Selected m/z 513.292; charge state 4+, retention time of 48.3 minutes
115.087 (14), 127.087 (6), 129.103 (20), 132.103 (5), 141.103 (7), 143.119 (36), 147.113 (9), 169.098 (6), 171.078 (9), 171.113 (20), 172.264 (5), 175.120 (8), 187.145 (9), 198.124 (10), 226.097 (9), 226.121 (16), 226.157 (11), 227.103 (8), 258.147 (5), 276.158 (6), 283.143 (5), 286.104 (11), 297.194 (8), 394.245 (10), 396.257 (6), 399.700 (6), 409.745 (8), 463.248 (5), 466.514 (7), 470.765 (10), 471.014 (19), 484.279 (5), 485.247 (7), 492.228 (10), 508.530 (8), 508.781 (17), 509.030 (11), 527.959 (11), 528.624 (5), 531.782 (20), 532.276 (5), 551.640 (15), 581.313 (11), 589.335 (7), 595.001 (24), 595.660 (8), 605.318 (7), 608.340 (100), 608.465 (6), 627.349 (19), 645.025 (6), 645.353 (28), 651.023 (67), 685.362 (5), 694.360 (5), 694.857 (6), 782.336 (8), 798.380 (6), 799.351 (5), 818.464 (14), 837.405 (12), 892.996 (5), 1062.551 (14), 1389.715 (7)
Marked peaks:
- y1 +K, 147.113
- y2 +E, 276.158
- y4 +SE, 492.228
- y5 +I, 605.318
- y7 +TM, 837.405
- y9 +PK, 1062.551
- y9²⁺, 531.782
- y10²⁺ +V, 581.313
- y12²⁺ +PE, 694.360
- y12³⁺, 463.248
- y16³⁺, 595.001
- y17³⁺ +P, 627.349
- y17⁴⁺, 470.765
- y18³⁺ +A, 651.023
- b2 +VA, 171.113
- y1-H2O, 129.103
- y2-H2O, 258.147
- y12-H2O²⁺, 685.362
- a2, 143.119
- precursor-H2O⁴⁺, 508.781
- precursor-NH3⁴⁺, 509.030
- internal-PAK, 297.194
- internal-PPAK, 394.245
- y17⁴⁺ isotope, 471.014
- y12²⁺ isotope, 694.857
Candidates, best first:
#1 VAPPAKVPEVPKTMISEEK (99%)
Mods: none | Molecular formula: C92H156N22O28S | Monoisotopic mass: 2049.1180 Da | Organism: Pogona vitticeps | Order taken from the database: P4-V7, P8-E9, P11-K12, T13-M14, S16-E17

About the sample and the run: The study covers Anolis carolinensis and Pogona vitticeps. Experimental condition: material: back skin. Peptides were generated by digestion with trypsin. The spectra come from Orbitrap Exploris 480, and fragmentation was by HCD.